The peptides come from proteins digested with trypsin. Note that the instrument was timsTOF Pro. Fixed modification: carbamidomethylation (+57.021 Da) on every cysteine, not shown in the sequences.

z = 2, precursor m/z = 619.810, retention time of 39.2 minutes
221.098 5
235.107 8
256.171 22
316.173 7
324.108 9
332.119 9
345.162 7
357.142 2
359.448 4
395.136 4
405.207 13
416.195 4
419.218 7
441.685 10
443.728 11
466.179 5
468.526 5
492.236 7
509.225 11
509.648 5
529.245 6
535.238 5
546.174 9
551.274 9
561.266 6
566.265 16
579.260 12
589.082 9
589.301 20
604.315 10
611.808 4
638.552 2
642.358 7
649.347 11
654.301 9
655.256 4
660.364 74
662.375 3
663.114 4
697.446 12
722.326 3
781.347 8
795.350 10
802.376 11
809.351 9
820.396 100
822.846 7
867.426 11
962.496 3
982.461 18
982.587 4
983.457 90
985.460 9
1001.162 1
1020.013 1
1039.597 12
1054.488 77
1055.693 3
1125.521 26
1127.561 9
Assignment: LAAYCAALTER, 0.99
Elemental formula: C53H87N15O17S; Calculated mass: 1237.6125 Da; Observed mass: 1237.605 Da
Peak identities: {"235.107": "internal AY", "395.136": "internal AYC", "405.207": "y3", "416.195": "internal CAAL", "492.236": "y8++", "579.260": "b5", "642.358": "y6-H2O", "660.364": "y6", "802.376": "y7-H2O", "820.396": "y7", "983.457": "y8", "1054.488": "y9", "1125.521": "y10"}